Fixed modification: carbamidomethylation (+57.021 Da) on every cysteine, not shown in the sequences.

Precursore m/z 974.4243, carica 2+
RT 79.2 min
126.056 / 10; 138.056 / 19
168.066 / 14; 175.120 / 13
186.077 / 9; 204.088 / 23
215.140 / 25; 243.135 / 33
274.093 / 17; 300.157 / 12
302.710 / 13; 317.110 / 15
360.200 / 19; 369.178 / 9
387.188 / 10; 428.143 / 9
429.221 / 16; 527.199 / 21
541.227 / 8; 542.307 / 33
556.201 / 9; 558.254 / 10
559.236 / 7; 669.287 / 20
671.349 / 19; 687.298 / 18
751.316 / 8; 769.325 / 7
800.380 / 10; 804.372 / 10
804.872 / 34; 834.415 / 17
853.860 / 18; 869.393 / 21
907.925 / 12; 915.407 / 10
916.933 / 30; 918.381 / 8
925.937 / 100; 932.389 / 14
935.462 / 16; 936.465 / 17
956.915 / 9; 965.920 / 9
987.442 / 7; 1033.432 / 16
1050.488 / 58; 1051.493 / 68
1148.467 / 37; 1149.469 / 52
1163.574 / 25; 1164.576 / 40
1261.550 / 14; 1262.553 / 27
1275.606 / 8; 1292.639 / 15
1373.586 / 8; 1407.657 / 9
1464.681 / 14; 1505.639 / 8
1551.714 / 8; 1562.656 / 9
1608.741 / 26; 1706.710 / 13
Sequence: IEGSGDQIDTYELS[Phospho]GGAR
Confidence: high
Mods: phosphorylation on S14
Chemical formula: C77H123N22O35P
Precursor neutral mass: 1946.834 Da
Fragment matches:
y1 175.120
a2 215.140
b2 243.135
b3 300.157
internal-GSGD 317.110
y4 360.200
b4-H2O 369.178
b4 387.188
y5-H3PO4 429.221
y5 527.199
b6-H2O 541.227
y6-H3PO4 542.307
b6 559.236
b7-H2O 669.287
y7-H3PO4 671.349
b7 687.298
y7-H2O 751.316
y7 769.325
b8 800.380
y16-H3PO4^2 804.372
y8-H3PO4 834.415
b9 915.407
y8 932.389
y9-H3PO4 935.462
y9-H3PO4 isotope 936.465
y9 1033.432
y10-H3PO4 1050.488
y10-H3PO4 isotope 1051.493
y10 1148.467
y11-H3PO4 1163.574
y11 1261.550

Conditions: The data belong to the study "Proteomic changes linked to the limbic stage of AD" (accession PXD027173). This one is from Homo sapiens. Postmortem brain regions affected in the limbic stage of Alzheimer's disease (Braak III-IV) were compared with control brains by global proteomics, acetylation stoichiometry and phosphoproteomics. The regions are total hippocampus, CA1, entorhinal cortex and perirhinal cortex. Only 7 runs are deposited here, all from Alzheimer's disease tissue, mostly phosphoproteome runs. Conditions of this sample: material: brain tissue, perirhinal cortex; clinical group: Alzheimer's disease (Braak stage III-IV); extract: Fe(III)-IMAC phosphopeptide enrichment. Digest: trypsin. Spectra were acquired by HCD fragmentation; the instrument was Q Exactive HF.